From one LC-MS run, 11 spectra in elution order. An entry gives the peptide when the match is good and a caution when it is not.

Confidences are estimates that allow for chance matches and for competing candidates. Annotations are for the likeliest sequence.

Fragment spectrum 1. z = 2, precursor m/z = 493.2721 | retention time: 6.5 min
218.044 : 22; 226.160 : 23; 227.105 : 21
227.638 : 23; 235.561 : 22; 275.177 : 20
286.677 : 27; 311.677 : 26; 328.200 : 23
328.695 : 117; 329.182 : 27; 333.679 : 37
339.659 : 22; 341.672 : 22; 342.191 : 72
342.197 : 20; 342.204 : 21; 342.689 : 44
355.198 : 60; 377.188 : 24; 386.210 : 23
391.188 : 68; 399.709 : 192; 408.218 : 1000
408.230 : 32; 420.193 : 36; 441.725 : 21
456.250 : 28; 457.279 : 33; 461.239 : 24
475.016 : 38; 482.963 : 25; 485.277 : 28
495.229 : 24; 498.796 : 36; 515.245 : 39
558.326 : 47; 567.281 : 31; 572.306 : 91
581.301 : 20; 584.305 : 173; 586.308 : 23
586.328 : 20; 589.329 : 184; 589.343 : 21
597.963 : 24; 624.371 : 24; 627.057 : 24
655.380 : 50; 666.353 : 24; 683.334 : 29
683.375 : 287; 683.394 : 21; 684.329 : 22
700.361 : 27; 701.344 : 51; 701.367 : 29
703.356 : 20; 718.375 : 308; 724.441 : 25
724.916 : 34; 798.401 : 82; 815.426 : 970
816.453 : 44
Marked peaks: y4 = 461.239, y5 = 589.329, y6 = 718.375, y7 = 815.426, y7(2+) = 408.218, y5-17 = 572.306, y6-18 = 700.361, y6-17 = 701.344, y7-17 = 798.401, y7-17(2+) = 399.709, internal-PE = 227.105, internal-TQV = 329.182, internal-PEK = 355.198, internal-PEKT = 456.250, internal-KTQV = 457.279, internal-PEKTQ = 584.305, internal-PEKTQV = 683.375
What it could be:
1) AVPEKTQVN [0.90]

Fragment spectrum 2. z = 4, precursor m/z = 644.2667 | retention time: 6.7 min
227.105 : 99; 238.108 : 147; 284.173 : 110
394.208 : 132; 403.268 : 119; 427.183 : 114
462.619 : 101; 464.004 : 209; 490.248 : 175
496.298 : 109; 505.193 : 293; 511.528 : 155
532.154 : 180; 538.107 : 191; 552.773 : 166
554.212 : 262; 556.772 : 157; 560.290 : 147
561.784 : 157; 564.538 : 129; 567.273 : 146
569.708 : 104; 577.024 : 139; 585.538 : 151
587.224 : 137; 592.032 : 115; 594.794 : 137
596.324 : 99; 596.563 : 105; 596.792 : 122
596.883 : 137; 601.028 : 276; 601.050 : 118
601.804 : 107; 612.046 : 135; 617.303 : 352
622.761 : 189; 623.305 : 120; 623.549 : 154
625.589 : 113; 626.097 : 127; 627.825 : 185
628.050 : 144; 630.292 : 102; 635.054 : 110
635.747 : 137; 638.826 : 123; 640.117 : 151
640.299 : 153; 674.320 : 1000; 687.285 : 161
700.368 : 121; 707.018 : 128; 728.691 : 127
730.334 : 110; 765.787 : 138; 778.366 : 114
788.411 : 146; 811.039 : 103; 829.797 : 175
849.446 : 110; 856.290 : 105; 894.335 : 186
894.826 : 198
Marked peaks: y6 = 617.303, y7 = 674.320, y8(2+) = 394.208, b4(2+) = 238.108, b14(2+) = 829.797, b15(2+) = 894.335
What it could be:
1) HAHEAEDDDDHQEEELGADRGAQ [0.60]

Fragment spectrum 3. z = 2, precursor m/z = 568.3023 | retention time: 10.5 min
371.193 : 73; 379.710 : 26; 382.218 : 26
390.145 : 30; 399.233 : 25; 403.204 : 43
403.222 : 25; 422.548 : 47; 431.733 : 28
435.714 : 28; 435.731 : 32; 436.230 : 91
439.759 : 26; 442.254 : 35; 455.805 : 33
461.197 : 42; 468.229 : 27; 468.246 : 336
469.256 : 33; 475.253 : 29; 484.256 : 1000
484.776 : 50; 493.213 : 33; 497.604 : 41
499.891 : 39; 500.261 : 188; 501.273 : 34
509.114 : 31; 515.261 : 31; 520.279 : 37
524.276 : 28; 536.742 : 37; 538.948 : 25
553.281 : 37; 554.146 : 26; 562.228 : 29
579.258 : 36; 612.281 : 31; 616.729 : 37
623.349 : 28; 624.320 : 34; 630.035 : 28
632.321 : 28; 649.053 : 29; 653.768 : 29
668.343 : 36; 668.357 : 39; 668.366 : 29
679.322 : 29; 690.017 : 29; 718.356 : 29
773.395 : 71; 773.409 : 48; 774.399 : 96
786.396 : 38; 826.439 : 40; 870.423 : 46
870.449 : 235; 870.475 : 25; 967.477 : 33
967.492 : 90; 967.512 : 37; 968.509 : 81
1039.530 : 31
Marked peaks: y4 = 371.193, y5 = 468.246, y8 = 773.395, y9 = 870.449, y9(2+) = 435.731, y10(2+) = 484.256, b7 = 668.357, b9(2+) = 431.733, y10-18(2+) = 475.253, internal-PPPAH = 500.261
What it could be:
1) PAPPPAHPPPSA [0.95]

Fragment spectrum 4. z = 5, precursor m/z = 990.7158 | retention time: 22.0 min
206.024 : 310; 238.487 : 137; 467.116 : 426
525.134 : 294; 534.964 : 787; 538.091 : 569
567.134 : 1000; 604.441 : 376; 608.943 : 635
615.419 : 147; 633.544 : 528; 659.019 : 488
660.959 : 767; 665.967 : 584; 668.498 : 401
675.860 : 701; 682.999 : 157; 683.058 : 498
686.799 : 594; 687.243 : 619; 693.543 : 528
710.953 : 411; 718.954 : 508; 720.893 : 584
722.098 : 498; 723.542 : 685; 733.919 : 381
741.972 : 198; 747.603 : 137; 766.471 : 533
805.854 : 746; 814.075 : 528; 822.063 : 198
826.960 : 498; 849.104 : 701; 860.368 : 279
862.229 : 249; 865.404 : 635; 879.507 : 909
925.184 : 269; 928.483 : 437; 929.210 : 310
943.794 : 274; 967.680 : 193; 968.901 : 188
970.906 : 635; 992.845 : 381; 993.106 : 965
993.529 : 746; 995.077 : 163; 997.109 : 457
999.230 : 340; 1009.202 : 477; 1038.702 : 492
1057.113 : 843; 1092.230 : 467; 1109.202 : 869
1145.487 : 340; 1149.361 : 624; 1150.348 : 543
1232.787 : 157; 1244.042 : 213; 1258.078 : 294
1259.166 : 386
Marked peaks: no ion series assigned
What it could be: no peptide assigned

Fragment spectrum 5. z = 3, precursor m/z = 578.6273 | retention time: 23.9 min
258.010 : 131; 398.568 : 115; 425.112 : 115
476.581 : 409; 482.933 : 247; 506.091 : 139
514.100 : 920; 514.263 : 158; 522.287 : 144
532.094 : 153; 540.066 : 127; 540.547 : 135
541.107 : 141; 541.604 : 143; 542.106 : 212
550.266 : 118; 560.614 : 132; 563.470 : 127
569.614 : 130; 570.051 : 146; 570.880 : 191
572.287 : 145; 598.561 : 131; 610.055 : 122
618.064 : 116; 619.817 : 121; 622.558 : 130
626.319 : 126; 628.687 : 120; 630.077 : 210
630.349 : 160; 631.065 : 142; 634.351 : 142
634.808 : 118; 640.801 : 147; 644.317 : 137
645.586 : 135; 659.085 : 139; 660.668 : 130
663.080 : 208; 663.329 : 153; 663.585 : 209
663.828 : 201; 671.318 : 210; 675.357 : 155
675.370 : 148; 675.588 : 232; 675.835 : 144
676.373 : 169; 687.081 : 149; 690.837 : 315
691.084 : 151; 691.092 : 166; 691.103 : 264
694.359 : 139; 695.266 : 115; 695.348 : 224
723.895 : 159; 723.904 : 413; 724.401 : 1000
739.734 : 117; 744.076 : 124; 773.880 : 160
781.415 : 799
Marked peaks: no ion series assigned
What it could be: none found

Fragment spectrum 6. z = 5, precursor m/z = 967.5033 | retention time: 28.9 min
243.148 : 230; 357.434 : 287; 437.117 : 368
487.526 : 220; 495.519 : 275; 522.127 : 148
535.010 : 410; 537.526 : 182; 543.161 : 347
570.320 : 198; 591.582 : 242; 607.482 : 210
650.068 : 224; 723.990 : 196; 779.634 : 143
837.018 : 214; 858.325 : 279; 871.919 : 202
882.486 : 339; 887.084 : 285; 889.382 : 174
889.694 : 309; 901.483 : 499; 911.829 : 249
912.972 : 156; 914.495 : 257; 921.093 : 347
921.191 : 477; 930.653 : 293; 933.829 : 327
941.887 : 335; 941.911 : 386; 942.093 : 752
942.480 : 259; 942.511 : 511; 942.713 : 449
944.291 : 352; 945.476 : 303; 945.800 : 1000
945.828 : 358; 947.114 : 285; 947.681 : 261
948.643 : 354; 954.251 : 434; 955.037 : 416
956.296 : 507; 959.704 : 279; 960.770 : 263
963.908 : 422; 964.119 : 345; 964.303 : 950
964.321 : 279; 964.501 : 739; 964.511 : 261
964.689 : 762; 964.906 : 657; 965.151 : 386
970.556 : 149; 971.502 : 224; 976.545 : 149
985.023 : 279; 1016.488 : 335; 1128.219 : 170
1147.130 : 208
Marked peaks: no ion series assigned
What it could be: unidentified

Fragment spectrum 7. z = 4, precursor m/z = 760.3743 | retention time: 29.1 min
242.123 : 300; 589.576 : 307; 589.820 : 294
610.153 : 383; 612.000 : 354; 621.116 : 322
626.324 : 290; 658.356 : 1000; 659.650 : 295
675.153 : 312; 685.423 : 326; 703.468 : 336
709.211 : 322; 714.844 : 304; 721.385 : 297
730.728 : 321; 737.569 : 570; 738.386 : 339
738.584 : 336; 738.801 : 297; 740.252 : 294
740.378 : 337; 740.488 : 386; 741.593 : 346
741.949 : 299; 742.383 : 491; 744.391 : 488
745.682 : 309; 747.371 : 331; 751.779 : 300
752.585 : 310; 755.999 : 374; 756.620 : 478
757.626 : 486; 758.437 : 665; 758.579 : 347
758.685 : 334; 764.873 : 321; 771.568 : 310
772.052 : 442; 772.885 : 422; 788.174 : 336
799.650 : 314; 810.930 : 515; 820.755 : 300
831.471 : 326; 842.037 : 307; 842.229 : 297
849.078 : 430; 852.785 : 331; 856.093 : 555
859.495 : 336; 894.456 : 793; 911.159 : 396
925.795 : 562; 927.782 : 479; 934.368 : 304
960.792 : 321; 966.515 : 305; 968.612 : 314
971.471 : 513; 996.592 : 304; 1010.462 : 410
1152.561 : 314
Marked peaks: no ion series assigned
What it could be: no reliable match

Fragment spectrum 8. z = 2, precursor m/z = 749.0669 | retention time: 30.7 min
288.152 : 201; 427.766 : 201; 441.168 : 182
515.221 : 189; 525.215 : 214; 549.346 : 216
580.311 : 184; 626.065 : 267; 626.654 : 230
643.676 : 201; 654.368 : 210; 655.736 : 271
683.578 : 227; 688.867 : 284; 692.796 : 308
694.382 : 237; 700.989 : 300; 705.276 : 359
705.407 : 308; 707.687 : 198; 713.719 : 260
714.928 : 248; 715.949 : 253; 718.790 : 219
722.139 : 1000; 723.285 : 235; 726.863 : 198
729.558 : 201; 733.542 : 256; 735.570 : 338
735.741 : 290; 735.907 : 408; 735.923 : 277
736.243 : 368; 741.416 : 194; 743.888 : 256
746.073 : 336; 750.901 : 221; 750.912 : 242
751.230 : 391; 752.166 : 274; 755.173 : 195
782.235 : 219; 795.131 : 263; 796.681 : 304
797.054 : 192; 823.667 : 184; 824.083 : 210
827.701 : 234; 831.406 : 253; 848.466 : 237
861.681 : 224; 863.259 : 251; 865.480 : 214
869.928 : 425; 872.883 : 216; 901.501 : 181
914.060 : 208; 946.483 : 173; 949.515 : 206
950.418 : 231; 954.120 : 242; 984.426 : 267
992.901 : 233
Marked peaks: no ion series assigned
What it could be: not identified

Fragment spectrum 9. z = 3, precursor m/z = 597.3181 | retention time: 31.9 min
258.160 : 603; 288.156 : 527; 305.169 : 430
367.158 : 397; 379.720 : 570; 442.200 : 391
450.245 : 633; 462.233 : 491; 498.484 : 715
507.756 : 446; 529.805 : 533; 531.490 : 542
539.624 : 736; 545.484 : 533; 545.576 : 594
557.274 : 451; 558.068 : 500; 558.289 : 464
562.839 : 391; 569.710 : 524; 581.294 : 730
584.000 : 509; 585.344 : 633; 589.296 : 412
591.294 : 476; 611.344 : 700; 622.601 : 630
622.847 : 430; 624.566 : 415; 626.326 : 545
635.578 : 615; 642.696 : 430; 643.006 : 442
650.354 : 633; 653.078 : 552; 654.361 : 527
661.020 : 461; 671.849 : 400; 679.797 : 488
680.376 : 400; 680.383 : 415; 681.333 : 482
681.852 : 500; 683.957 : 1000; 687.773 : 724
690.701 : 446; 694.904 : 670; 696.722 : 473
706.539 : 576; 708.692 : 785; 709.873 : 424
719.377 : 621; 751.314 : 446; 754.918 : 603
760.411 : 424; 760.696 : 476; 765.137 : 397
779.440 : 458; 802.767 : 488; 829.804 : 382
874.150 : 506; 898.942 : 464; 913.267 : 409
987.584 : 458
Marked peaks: no ion series assigned
What it could be: no confident match

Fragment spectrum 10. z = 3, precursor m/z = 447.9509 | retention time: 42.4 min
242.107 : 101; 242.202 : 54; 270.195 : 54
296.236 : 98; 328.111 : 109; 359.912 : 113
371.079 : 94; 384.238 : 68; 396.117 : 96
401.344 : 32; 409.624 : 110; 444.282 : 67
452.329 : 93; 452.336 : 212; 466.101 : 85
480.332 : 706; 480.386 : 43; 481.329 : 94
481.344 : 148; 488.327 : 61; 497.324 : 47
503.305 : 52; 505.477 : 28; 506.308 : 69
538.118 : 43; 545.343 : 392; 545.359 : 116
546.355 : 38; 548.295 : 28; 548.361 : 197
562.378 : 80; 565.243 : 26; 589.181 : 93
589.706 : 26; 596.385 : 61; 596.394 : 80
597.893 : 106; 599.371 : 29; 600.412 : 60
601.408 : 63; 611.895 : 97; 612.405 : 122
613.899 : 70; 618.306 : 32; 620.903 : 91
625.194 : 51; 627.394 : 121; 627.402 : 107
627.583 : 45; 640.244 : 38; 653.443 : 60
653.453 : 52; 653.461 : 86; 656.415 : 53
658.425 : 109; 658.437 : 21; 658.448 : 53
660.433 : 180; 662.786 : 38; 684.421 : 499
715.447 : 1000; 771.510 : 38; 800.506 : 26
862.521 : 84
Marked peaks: y4 = 488.327, y5 = 545.343, y6 = 658.425, y7 = 715.447, y8 = 862.521, b2 = 270.195, b4 = 480.332, b5 = 627.394, b6 = 684.421, b11(2+) = 611.895, a2 = 242.202, a4 = 452.336, internal-GLGR = 384.238
What it could be:
1) RLPLFGLGRLVT [0.98]

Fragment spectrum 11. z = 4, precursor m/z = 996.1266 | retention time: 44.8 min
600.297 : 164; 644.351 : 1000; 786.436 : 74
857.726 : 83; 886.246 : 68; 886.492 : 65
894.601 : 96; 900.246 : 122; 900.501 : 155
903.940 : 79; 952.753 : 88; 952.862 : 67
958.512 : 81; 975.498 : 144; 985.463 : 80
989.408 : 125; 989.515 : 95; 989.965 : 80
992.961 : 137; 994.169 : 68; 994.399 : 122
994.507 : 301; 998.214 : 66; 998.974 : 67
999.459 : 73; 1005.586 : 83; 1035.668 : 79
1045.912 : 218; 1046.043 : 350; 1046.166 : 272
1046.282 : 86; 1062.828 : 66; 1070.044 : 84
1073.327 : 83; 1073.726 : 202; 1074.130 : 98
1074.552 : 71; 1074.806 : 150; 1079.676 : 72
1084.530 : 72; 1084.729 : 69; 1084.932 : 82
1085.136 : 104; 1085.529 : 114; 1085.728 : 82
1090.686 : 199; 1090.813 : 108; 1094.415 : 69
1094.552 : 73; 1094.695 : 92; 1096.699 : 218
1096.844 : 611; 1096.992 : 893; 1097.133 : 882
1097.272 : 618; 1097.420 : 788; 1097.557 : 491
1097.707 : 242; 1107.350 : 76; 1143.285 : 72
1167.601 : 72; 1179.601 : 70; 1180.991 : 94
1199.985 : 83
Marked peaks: no ion series assigned
What it could be: no peptide assigned

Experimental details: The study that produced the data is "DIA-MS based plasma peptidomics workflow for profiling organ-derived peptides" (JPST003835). The sample originates from Mus musculus. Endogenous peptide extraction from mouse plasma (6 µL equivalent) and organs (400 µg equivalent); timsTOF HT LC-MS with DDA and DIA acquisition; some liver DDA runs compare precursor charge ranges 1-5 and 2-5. Sample details: material: liver; extract: endogenous peptide extract. Prep note: protease digestion skipped. Acquisition was done on timsTOF HT.